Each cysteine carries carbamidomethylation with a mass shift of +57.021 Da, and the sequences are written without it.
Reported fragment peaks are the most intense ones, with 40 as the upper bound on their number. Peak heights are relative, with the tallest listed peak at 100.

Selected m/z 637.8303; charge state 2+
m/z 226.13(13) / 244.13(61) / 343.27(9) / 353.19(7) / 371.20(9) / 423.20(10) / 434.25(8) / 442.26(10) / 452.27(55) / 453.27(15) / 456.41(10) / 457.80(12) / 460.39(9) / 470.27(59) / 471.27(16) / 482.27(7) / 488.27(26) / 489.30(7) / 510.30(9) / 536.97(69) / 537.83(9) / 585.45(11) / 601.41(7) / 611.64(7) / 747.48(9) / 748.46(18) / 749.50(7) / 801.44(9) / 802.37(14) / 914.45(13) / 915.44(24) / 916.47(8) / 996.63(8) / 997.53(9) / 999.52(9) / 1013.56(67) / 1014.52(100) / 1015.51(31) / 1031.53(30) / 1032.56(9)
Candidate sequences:
1) QFNHYEIVPK 99%
Modified residues: none; Chemical formula: C60H87N15O16; Monoisotopic mass: 1273.6455 Da; Precursor error: +0.4 ppm; Bonds covered: 6 of 9; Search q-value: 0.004; From protein: Elongation factor G (fusA, Q601W8); Organism: Mesomycoplasma hyopneumoniae; Specificity: one end was not made by the enzyme; Residues whose order the peaks leave open: Q1-F2, N3-H4, P9-K10
Ions assigned:
m/z 226.13(13) "y2-H2O+" / 244.13(61) "y2+" / 343.27(9) "y3+" / 353.19(7) "n/a" / 371.20(9) "n/a" / 423.20(10) "n/a" / 434.25(8) "y7-H2O++" / 442.26(10) "n/a" / 452.27(55) "n/a" / 453.27(15) "n/a" / 456.41(10) "y4+" / 457.80(12) "n/a" / 460.39(9) "n/a" / 470.27(59) "n/a" / 471.27(16) "n/a" / 482.27(7) "n/a" / 488.27(26) "n/a" / 489.30(7) "n/a" / 510.30(9) "b4-NH3+" / 536.97(69) "n/a" / 537.83(9) "n/a" / 585.45(11) "y5+" / 601.41(7) "n/a" / 611.64(7) "n/a" / 747.48(9) "n/a" / 748.46(18) "y6+" / 749.50(7) "y6+ iso1" / 801.44(9) "b6-H2O+" / 802.37(14) "b6-NH3+" / 914.45(13) "b7-H2O+" / 915.44(24) "b7-NH3+" / 916.47(8) "b7-NH3+ iso1" / 996.63(8) "n/a" / 997.53(9) "n/a" / 999.52(9) "y8+" / 1013.56(67) "b8-H2O+" / 1014.52(100) "b8-NH3+" / 1015.51(31) "b8-NH3+ iso1" / 1031.53(30) "b8+" / 1032.56(9) "b8+ iso1"

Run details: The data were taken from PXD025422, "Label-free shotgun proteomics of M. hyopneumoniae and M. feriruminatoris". The study covers Mesomycoplasma hyopneumoniae 232 and Mycoplasma feriruminatoris. The sample: strain: 232; material: cells; medium: Hayflick medium without glucose with 0.5% sodium pyruvate; time: 48 h growth. Digestion enzyme: trypsin. The instrument was LTQ Orbitrap Velos, and the fragmentation method was CID. Fragments were measured at unit resolution, so match them within 0.5 m/z.